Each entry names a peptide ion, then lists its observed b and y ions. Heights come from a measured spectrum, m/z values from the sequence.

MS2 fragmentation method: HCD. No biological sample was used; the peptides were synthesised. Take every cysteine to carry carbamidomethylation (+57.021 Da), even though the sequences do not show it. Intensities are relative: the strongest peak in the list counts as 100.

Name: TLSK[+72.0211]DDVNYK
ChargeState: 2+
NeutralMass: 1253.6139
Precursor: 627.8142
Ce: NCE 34
mz_values: [147.113, 215.139, 302.171, 310.176, 377.174, 424.219, 477.232, 520.748, 523.287, 638.314, 732.341, 753.341, 953.457, 1040.490, 1153.573]
intensity_values: [29, 44, 5, 25, 2, 45, 8, 7, 22, 23, 3, 65, 25, 100, 3]
annotation: ["y1", "b2", "b3", "y2", "y6++", "y3", "y7++", "y8++", "y4", "y5", "b6", "y6", "y7", "y8", "y9"]

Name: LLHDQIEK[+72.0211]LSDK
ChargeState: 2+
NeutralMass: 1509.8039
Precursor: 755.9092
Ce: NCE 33
mz_values: [147.113, 227.175, 262.140, 349.172, 364.234, 462.256, 479.261, 525.285, 607.320, 642.825, 662.372, 699.367, 720.404, 791.415, 849.446, 904.499, 1032.557, 1049.563, 1147.584, 1162.647, 1284.643, 1364.706]
intensity_values: [16, 3, 15, 24, 22, 14, 7, 2, 11, 100, 14, 11, 7, 14, 12, 13, 22, 13, 44, 4, 15, 2]
annotation: ["y1", "b2", "y2", "y3", "b3", "y4", "b4", "b8++", "b5", "y10++", "y5", "y11++", "b6", "y6", "b7", "y7", "y8", "b8", "y9", "b9", "y10", "b11"]

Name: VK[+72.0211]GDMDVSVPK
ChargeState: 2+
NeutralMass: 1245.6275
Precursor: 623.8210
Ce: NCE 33
mz_values: [147.113, 244.166, 300.192, 343.234, 357.213, 430.266, 472.240, 529.334, 574.287, 603.281, 644.361, 718.308, 775.402, 817.376, 890.429, 904.408, 947.450, 1147.566]
intensity_values: [21, 100, 28, 24, 5, 12, 5, 8, 17, 3, 5, 12, 9, 1, 8, 3, 70, 11]
annotation: ["y1", "y2", "b2", "y3", "b3", "y4", "b4", "y5", "y10++", "b5", "y6", "b6", "y7", "b7", "y8", "b8", "y9", "y10"]

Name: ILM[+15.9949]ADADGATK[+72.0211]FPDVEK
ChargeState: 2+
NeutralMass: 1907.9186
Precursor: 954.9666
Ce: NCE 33
mz_values: [147.113, 227.175, 276.155, 374.211, 375.224, 445.248, 560.275, 587.304, 734.372, 934.488, 1035.536, 1163.594, 1278.621, 1349.658, 1464.685, 1535.722]
intensity_values: [33, 12, 8, 18, 9, 7, 9, 100, 49, 15, 17, 28, 30, 12, 15, 13]
annotation: ["y1", "b2", "y2", "b3", "y3", "b4", "b5", "y5", "y6", "y7", "y8", "y10", "y11", "y12", "y13", "y14"]

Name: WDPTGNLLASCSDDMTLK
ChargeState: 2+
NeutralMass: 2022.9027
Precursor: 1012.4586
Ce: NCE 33
mz_values: [147.113, 260.197, 302.114, 361.245, 492.285, 607.312, 671.278, 784.362, 809.371, 861.906, 897.446, 969.402, 1056.434, 1127.471, 1240.555, 1353.639, 1467.682, 1524.703, 1625.751, 1722.804]
intensity_values: [18, 15, 15, 14, 25, 15, 7, 15, 14, 19, 7, 17, 62, 100, 63, 24, 11, 20, 8, 8]
annotation: ["y1", "y2", "b2", "y3", "y4", "y5", "b6", "b7", "y7", "y16++", "b8", "y8", "y9", "y10", "y11", "y12", "y13", "y14", "y15", "y16"]

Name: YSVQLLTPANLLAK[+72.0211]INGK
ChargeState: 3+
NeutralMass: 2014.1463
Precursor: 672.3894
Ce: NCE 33
mz_values: [147.113, 204.134, 251.103, 316.192, 318.177, 350.171, 351.711, 408.253, 431.261, 478.230, 591.314, 605.861, 631.377, 656.385, 702.414, 704.398, 805.445, 815.499, 833.499, 928.583, 973.535, 1042.625, 1087.578, 1113.663, 1200.662, 1210.715, 1311.763]
intensity_values: [4, 11, 9, 3, 36, 1, 4, 6, 30, 7, 10, 9, 36, 4, 100, 10, 11, 59, 1, 12, 4, 12, 11, 6, 6, 10, 1]
annotation: ["y1", "y2", "b2", "y5++", "y3", "b3", "y6++", "y7++", "y4", "b4", "b5", "y11++", "y5", "y12++", "y6", "b6", "b7", "y7", "y15++", "y8", "b9", "y9", "b10", "y10", "b11", "y11", "y12"]

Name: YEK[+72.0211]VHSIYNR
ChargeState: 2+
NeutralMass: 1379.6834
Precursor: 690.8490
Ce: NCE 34
mz_values: [175.119, 289.162, 293.113, 395.204, 452.225, 493.229, 544.796, 565.309, 592.298, 609.317, 652.341, 729.357, 789.400, 888.469, 1088.585, 1217.627]
intensity_values: [89, 5, 12, 17, 15, 58, 24, 16, 5, 5, 67, 7, 100, 40, 18, 5]
annotation: ["y1", "y2", "b2", "y6++", "y3", "b3", "y8++", "y4", "b4", "y9++", "y5", "b5", "y6", "y7", "y8", "y9"]

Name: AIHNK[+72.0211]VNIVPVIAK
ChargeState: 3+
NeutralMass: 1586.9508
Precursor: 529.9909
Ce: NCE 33
mz_values: [147.113, 185.128, 218.150, 264.181, 313.715, 318.677, 322.187, 331.234, 368.211, 425.233, 430.302, 436.230, 481.775, 527.355, 626.424, 636.346, 735.415, 739.508, 849.458, 853.551, 962.542, 1061.610]
intensity_values: [14, 3, 13, 10, 2, 15, 9, 24, 6, 10, 5, 10, 10, 100, 27, 38, 21, 8, 48, 13, 26, 1]
annotation: ["y1", "b2", "y2", "y5++", "y6++", "b5++", "b3", "y3", "b6++", "b7++", "y4", "b4", "b8++", "y5", "y6", "b5", "b6", "y7", "b7", "y8", "b8", "b9"]